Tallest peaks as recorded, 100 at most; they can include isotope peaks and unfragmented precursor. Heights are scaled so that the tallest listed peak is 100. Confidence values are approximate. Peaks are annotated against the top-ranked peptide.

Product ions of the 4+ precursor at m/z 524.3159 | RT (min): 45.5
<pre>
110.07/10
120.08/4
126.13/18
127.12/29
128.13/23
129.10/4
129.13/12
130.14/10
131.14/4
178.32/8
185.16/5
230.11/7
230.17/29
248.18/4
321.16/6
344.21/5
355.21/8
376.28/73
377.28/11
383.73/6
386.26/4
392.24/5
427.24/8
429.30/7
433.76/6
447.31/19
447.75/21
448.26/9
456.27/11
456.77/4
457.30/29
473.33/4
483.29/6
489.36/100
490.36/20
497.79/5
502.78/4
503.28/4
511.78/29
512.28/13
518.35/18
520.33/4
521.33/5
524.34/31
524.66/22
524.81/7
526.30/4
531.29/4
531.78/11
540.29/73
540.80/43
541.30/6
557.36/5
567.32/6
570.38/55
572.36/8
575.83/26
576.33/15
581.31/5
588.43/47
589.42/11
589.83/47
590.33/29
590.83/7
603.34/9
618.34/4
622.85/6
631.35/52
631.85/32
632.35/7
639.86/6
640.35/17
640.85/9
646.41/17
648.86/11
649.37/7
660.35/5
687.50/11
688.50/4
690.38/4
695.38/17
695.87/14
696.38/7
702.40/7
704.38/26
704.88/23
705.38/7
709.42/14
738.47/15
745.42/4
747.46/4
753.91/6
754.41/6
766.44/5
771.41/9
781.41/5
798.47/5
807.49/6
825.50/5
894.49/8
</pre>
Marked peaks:
y1 +K(+229.16)	376.28
y2 +L	489.36
y3 +V	588.43
y4 +V	687.50
b4	572.36
b5 +H	709.42
b5++	355.21
b6 +G	766.44
b6++	383.73
b7 +Q	894.49
b7++	447.75
b8++ +Q	511.78
b9++ +G	540.29
b10++ +V	589.83
b11++ +T	640.35
b12++ +Q	704.38
b13++ +V	753.91
b8-H2O++	502.78
b9-H2O++	531.29
b9-NH3++	531.78
b10-NH3++	581.31
b11-H2O++	631.35
b12-H2O++	695.38
TQ internal	230.11
immonium H	110.07
cleaved tag	230.17
tag reporter	126.13
tag reporter	127.12
tag reporter	128.13
tag reporter	129.13
tag reporter	130.14
tag reporter	131.14
y1 isotope	377.28
b7++ isotope	448.26
y2 isotope	490.36
b8++ isotope	512.28
b9++ isotope	540.80
b9++ 2nd isotope	541.30
b10++ isotope	590.33
b10++ 2nd isotope	590.83
b11-H2O++ isotope	631.85
b11-H2O++ 2nd isotope	632.35
b11++ isotope	640.85
y4 isotope	688.50
b12-H2O++ isotope	695.87
b12-H2O++ 2nd isotope	696.38
b12++ isotope	704.88
b12++ 2nd isotope	705.38
b13++ isotope	754.41
Hits:
- (+229.16)-IATGHGQQGVTQVVLK(+229.16) - high, 99%
Modified residues: a TMT 6/10/11-plex tag on the N-terminus and a TMT 6/10/11-plex tag on K16; Formula: C87[13C]8H162N24[15N]2O26; Calculated mass: 2093.2363 Da; Bond coverage: 12 of 15; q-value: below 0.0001; From protein: Host cell factor 1 (HCFC1, P51610); Position in protein: 821-836; Observed mass: 2093.234 Da; Order not shown by the fragments: I1-G4

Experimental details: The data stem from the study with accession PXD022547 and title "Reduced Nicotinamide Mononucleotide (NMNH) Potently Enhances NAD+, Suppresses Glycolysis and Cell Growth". Derived from Homo sapiens. The study tests whether reduced nicotinamide mononucleotide (NMNH) raises NAD+ and NADH more strongly than NMN and how it affects glycolysis, the TCA cycle and cell growth. Proteomics of human cultured cells treated with NMNH or control used TMT sixplex labelling, so each run holds a mix of conditions, apparently split into HPLC fractions. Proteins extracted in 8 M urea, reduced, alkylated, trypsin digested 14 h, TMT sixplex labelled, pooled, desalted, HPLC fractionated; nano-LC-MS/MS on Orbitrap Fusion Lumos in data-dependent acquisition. Recorded for this sample: material: cultured cells. The protein sample was treated with trypsin for digestion. Spectra were acquired by HCD fragmentation; the instrument was Orbitrap Fusion Lumos.